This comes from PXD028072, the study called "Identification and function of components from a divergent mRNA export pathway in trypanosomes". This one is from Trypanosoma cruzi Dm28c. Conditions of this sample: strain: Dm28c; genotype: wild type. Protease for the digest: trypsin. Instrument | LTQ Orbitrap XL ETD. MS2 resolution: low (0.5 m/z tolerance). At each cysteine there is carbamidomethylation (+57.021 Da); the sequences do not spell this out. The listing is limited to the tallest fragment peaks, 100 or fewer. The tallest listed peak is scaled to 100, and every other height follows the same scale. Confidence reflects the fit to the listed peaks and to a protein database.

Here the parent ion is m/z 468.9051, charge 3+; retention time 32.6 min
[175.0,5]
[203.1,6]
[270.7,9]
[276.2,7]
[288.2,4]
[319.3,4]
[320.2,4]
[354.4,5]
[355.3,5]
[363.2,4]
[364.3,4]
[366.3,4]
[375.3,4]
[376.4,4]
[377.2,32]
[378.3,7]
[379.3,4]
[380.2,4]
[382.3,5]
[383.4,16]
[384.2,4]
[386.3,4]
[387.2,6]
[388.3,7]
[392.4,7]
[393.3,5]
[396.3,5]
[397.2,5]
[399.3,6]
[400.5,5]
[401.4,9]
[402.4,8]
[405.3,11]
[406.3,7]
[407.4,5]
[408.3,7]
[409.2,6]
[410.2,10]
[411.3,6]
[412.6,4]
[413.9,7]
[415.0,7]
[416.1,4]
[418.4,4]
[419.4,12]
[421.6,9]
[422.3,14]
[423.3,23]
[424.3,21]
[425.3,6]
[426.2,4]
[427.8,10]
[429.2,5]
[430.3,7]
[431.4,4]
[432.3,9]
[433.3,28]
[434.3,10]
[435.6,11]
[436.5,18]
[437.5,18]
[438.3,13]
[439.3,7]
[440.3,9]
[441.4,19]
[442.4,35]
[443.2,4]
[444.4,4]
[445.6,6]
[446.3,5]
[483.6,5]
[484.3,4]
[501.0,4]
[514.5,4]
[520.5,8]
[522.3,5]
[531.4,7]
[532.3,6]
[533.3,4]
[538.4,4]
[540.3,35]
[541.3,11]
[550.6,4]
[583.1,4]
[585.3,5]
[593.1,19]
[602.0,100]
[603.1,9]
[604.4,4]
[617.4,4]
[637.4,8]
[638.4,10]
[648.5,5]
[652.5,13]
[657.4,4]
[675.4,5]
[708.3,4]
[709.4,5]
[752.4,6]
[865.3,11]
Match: TTYKEELYTTR (prob. 0.99)
Modifications: none
Calculated mass: 1403.6933 Da
Precursor mass error: +0.1 ppm
Intensity explained: 31%
Bond coverage: 7 of 10
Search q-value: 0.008
Protein: LsmAD domain-containing protein (TCDM_03319, V5DKQ2)
Stretches of unproven order: K4-E6, T10-R11
Annotation: 203.1: b2 | 270.7: y4++ | 276.2: y2 | 366.3: b3 | 377.2: y3 | 378.3: y3 M+1 | 433.3: b7++ | 435.6: y10+++ | 540.3: y4 | 541.3: y4 M+1 | 602.0: y9++ | 652.5: y10++ | 752.4: b6 | 865.3: b7